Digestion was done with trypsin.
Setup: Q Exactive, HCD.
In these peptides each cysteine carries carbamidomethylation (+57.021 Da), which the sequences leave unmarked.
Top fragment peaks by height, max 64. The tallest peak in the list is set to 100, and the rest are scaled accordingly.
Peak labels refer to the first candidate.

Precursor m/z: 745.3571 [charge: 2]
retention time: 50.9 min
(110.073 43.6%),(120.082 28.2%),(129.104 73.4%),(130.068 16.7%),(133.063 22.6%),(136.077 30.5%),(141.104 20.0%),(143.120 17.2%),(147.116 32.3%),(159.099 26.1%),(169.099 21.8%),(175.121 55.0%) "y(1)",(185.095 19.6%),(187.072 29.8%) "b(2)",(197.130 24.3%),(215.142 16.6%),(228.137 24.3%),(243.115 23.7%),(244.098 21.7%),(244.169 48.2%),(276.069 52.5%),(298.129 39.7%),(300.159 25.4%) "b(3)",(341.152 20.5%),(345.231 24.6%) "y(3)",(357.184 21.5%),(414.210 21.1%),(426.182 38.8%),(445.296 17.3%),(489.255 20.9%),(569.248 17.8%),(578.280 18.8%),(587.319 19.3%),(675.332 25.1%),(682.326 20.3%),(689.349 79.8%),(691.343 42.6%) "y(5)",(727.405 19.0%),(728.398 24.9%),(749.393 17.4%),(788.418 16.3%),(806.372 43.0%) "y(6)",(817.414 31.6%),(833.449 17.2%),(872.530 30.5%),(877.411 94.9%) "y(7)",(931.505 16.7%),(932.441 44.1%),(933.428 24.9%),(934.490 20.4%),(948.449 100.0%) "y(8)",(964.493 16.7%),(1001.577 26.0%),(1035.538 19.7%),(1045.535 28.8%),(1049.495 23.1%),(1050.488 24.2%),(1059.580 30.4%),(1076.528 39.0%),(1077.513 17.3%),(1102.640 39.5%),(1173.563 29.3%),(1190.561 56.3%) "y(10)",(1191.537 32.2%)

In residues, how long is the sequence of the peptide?
13 amino acid residues.

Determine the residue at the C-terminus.
Arginine (R)

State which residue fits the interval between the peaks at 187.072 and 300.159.
With a residue mass of 113.084, leucine or isoleucine (L/I) matches the gap of 113.087.

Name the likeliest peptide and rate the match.
DAINQAADCWGIR, 99%

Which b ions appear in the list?
b2 and b3.

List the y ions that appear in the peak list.
y1, y3, y5, y6, y7, y8 and y10.

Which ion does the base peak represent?
For m/z 948.449, the assignment is y(8): the last 8 residues (AADCWGIR), charge 1+.

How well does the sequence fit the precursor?
A theoretical m/z of 745.3463 puts the error at +14.5 ppm.